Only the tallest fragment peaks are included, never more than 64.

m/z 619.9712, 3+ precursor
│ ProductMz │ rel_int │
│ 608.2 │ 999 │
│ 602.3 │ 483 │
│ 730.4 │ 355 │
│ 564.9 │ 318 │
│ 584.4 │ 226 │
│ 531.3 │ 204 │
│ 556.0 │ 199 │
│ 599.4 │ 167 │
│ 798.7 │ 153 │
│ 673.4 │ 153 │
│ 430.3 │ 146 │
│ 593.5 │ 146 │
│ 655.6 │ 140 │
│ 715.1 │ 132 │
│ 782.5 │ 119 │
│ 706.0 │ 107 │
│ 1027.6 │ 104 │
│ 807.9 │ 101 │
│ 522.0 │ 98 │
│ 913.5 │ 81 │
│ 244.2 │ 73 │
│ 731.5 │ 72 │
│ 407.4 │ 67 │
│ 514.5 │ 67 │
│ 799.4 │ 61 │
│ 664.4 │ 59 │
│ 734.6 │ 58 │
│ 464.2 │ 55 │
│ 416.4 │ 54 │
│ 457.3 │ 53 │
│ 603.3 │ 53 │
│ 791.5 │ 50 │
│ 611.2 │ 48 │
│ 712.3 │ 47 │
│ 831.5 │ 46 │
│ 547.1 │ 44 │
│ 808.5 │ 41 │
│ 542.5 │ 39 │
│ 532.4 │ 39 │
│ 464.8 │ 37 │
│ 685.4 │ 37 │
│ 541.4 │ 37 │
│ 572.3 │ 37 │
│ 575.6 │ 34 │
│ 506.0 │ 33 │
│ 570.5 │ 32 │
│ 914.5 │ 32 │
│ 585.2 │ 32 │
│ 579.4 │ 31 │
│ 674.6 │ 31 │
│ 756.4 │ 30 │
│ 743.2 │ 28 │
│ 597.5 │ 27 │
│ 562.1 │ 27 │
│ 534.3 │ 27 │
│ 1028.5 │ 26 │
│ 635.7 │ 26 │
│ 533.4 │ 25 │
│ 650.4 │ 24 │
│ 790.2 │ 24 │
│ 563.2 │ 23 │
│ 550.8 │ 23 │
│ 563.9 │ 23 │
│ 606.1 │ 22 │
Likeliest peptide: not identified
Neutral mass: 1856.892 Da

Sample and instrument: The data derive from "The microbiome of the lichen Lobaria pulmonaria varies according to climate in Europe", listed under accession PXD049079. The sample: organism: Lobaria pulmonaria; material: lichen thallus; extract: SDS-PAGE gel band tryptic digest. The sample was digested using trypsin. Acquisition details: instrument LTQ Orbitrap Elite, fragmentation CID. MS2 resolution: low (0.5 m/z tolerance).